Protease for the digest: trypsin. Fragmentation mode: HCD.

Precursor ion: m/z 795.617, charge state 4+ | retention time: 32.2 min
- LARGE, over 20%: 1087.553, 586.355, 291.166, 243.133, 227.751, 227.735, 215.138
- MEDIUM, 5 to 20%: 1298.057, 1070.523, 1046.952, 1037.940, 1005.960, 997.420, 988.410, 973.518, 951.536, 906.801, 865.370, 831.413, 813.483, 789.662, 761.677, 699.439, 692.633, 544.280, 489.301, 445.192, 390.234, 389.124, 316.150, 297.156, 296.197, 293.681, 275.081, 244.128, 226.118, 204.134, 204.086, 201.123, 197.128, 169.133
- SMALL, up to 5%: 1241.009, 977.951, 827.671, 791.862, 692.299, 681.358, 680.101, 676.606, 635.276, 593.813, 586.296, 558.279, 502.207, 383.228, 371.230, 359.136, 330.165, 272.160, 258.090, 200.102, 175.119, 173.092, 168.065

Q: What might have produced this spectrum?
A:
1. LESDISAQTEYC[Carbamidomethyl]HTPC[Carbamidomethyl]TVNC[Carbamidomethyl]NIPVVSGK	99%

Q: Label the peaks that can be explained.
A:
204.134: y(2)
291.166: y(3)
390.234: y(4)
489.301: y(5)
586.355: y(6)
293.681: y(6) 2+
699.439: y(7)
813.483: y(8)
973.518: y(9)
1087.553: y(10)
544.280: y(10) 2+
593.813: y(11) 2+
243.133: b(2)
330.165: b(3)
445.192: b(4)
558.279: b(5)
997.420: b(17) 2+
1046.952: b(18) 2+
1241.009: b(21) 2+
1070.523: y(10)-NH3
988.410: b(17)-H2O 2+
1037.940: b(18)-H2O 2+
215.138: a(2)
169.133: internal PV-CO
197.128: internal PV
200.102: internal AQ
201.123: internal IS
226.118: internal VSG-H2O
244.128: internal VSG
258.090: internal PC[Carbamidomethyl]
272.160: internal ISA
275.081: internal NC[Carbamidomethyl]
296.197: internal PVV
316.150: internal SDI
359.136: internal TPC[Carbamidomethyl]
383.228: internal PVVS
389.124: internal NC[Carbamidomethyl]N
502.207: internal NC[Carbamidomethyl]NI